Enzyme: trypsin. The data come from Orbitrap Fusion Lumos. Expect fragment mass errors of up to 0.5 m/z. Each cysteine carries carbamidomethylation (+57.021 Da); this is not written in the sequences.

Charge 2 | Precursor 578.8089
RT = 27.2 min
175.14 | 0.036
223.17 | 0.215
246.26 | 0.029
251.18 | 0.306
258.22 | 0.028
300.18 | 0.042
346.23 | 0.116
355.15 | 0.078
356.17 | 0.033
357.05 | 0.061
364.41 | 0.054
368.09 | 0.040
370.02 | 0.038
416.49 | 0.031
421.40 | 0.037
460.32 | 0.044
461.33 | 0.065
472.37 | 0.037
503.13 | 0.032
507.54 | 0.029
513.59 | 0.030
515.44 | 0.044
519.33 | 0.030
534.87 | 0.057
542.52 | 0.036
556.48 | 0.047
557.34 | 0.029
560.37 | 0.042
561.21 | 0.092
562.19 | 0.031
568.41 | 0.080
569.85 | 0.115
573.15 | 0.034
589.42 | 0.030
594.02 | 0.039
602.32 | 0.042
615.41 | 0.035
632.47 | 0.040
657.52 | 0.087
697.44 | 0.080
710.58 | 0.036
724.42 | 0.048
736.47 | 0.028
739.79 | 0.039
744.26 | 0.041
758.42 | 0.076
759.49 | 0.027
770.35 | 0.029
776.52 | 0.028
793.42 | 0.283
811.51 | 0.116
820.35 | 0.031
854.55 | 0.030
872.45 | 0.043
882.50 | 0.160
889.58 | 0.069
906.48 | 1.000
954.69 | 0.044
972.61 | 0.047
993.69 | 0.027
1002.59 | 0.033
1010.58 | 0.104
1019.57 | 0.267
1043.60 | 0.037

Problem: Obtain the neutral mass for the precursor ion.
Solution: M = (m/z − 1.00728) × 2 = 1155.603 Da.

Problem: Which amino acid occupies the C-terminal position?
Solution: It is lysine (K).

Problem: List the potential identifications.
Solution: HLLGFENAQK
Confidence: 0.99

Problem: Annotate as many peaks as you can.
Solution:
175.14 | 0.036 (?)
223.17 | 0.215 (a2)
246.26 | 0.029 (?)
251.18 | 0.306 (b2)
258.22 | 0.028 (y2-NH3)
300.18 | 0.042 (?)
346.23 | 0.116 (y3 or b3-H2O)
355.15 | 0.078 (?)
356.17 | 0.033 (?)
357.05 | 0.061 (?)
364.41 | 0.054 (b3)
368.09 | 0.040 (?)
370.02 | 0.038 (?)
416.49 | 0.031 (?)
421.40 | 0.037 (b4)
460.32 | 0.044 (y4)
461.33 | 0.065 (?)
472.37 | 0.037 (?)
503.13 | 0.032 (?)
507.54 | 0.029 (?)
513.59 | 0.030 (?)
515.44 | 0.044 (?)
519.33 | 0.030 (?)
534.87 | 0.057 (?)
542.52 | 0.036 (?)
556.48 | 0.047 (?)
557.34 | 0.029 (?)
560.37 | 0.042 (?)
561.21 | 0.092 (?)
562.19 | 0.031 (?)
568.41 | 0.080 (b5)
569.85 | 0.115 (p-H2O^2)
573.15 | 0.034 (?)
589.42 | 0.030 (y5)
594.02 | 0.039 (?)
602.32 | 0.042 (?)
615.41 | 0.035 (?)
632.47 | 0.040 (?)
657.52 | 0.087 (?)
697.44 | 0.080 (b6)
710.58 | 0.036 (?)
724.42 | 0.048 (?)
736.47 | 0.028 (y6)
739.79 | 0.039 (?)
744.26 | 0.041 (?)
758.42 | 0.076 (?)
759.49 | 0.027 (?)
770.35 | 0.029 (?)
776.52 | 0.028 (?)
793.42 | 0.283 (y7)
811.51 | 0.116 (b7)
820.35 | 0.031 (?)
854.55 | 0.030 (a8)
872.45 | 0.043 (?)
882.50 | 0.160 (b8)
889.58 | 0.069 (y8-NH3)
906.48 | 1.000 (y8)
954.69 | 0.044 (?)
972.61 | 0.047 (?)
993.69 | 0.027 (?)
1002.59 | 0.033 (y9-NH3)
1010.58 | 0.104 (b9)
1019.57 | 0.267 (y9)
1043.60 | 0.037 (?)

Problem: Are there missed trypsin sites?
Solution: No site was missed.

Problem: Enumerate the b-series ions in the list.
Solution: b2, b3, b4, b5, b6, b7, b8 and b9.